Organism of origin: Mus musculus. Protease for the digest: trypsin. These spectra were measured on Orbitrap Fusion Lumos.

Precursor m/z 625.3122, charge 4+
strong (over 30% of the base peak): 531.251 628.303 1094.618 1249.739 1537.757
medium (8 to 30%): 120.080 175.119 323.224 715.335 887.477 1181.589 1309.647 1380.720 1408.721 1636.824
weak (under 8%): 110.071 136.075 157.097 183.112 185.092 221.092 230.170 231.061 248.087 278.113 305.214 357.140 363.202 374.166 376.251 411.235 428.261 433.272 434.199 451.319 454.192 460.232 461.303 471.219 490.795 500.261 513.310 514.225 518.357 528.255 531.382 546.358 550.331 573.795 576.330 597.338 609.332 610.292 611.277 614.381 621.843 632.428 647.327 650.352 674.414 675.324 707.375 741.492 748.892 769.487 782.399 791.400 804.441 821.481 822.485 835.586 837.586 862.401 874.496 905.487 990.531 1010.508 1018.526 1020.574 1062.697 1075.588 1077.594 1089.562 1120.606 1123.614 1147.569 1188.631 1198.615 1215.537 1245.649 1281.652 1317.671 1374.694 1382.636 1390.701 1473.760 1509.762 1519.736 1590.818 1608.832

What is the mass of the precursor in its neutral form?
2497.220 Da, from (m/z − 1.00728) × 4.

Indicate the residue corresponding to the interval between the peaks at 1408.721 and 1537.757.
Difference 129.036, in line with glutamate (E) (residue mass 129.043).

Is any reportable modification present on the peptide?
Yes. What should be reported: a TMTpro tag on the N-terminus.

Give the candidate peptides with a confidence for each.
{"(tmtpro)-YGGLHFSDQVEVFSPPGSDR": 0.99}

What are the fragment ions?
mz,ion
175.119,y1 +R
434.199,y4 +GSD
531.251,y5 +P
628.303,y6 +P
715.335,y7 +S
862.401,y8 +F
1181.589,b8
1309.647,b9 +Q
1408.721,b10 +V
1537.757,b11 +E
1636.824,b12 +V
514.225,y5-NH3
610.292,y6-H2O
611.277,y6-NH3
1390.701,b10-H2O
1519.736,b11-H2O
1281.652,a9
1380.720,a10
1509.762,a11
1608.832,a12
357.140,int(PGSD)
454.192,int(PPGSD)
110.071,H immonium
120.080,F immonium
136.075,Y immonium
305.214,whole tag

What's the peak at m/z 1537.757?
m/z 1537.757, ion b11, the first 11 residues (YGGLHFSDQVE), charge 1+.